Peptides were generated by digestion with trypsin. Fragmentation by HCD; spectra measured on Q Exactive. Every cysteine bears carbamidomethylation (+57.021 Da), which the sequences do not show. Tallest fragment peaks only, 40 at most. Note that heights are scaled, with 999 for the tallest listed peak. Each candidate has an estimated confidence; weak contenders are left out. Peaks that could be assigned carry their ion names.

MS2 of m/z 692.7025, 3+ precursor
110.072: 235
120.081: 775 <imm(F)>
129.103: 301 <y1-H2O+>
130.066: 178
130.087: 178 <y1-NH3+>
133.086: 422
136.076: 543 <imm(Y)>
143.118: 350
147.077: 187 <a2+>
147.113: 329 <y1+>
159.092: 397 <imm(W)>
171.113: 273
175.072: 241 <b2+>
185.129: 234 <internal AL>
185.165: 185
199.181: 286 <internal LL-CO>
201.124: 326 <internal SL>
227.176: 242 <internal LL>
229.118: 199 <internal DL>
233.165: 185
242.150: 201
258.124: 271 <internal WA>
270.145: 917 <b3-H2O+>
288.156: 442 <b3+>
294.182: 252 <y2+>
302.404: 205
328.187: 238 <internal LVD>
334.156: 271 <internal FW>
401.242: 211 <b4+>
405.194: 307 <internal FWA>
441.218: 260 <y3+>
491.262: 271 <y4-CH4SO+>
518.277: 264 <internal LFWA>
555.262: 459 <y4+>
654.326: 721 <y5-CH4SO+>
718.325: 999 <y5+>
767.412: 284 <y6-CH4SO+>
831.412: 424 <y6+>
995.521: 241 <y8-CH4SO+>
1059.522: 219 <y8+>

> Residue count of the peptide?
The peptide has 17 residues.

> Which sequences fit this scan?
SSLLFWALVDLIYNM(ox)FK
Estimated probability: 99%

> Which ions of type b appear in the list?
b2, b3 and b4.

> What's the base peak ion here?
The identity of the m/z 718.325 peak is y5+: the last 5 residues (YNMFK), charge 1+.